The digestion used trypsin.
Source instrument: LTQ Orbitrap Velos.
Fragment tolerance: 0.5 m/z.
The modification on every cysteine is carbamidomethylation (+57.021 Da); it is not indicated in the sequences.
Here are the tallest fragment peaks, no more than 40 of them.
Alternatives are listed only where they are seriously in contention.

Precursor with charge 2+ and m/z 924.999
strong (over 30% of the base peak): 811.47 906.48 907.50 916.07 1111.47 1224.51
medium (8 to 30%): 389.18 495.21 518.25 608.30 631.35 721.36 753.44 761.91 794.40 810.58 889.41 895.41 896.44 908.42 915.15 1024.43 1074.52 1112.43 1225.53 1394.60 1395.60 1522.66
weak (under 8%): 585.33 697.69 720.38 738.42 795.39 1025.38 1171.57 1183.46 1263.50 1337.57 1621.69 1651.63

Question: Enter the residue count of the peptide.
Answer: Peptide length = 16 residues.

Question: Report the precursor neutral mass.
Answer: The value is 1847.983 Da, the product of (m/z − 1.00728) and 2.

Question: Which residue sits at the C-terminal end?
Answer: R, arginine.

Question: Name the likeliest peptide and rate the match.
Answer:
  QVVQGLLSETYLEAHR[Label:13C(6)] - confident

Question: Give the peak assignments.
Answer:
1111.47 → y9
916.07 → prec-H2O 2+
1224.51 → y10
811.47 → y14 2+
495.21 → b5-NH3
895.41 → y7
1394.60 → y12
1024.43 → y8
608.30 → b6-NH3
761.91 → y13 2+
794.40 → y6
1112.43 → y9 13C
518.25 → y4
631.35 → y5
1225.53 → y10 13C
896.44 → y7 13C
721.36 → b7-NH3
389.18 → y3
1395.60 → y12 13C
1522.66 → y13
1337.57 → y11
697.69 → y12 2+
720.38 → b7-H2O
738.42 → b7
1025.38 → y8 13C
795.39 → y6 13C
1651.63 → b15-NH3
1621.69 → y14

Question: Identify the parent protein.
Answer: DNA replication licensing factor MCM7 (MCM7, P33993), residues 287 to 302.